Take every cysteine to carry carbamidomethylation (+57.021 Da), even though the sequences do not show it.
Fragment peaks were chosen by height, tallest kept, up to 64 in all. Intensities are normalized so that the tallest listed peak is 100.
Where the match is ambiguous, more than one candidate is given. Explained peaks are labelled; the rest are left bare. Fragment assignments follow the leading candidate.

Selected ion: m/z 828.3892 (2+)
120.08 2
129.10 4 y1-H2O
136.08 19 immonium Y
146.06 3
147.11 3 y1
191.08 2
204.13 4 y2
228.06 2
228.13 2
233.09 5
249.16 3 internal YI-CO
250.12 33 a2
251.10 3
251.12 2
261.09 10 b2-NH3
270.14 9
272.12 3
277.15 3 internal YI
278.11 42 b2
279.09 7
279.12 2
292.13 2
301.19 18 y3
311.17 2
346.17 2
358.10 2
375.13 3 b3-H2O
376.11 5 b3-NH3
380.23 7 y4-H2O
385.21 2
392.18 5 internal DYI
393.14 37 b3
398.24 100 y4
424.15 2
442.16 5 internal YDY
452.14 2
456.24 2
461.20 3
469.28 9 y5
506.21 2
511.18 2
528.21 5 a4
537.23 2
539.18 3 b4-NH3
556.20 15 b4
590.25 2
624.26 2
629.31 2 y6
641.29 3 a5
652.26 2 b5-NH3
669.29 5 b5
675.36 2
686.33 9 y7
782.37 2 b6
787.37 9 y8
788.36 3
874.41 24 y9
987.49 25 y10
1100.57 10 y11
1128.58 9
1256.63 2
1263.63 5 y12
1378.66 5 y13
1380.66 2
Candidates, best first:
#1 NYDYILSTGCAPPGK [99%]
Mods: only the fixed ones | Elemental formula: C73H110N18O24S | Monoisotopic mass: 1654.7661 Da | Precursor error: -1.4 ppm | Share of listed intensity explained: 83% | Backbone bonds with an ion: 13 of 14 | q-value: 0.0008 | Precursor neutral mass: 1654.764 Da | Order not fixed by the main ion series: N1-Y2

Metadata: The sample: material: liver. Proteins were subjected to digestion with trypsin. Fragmentation type: HCD.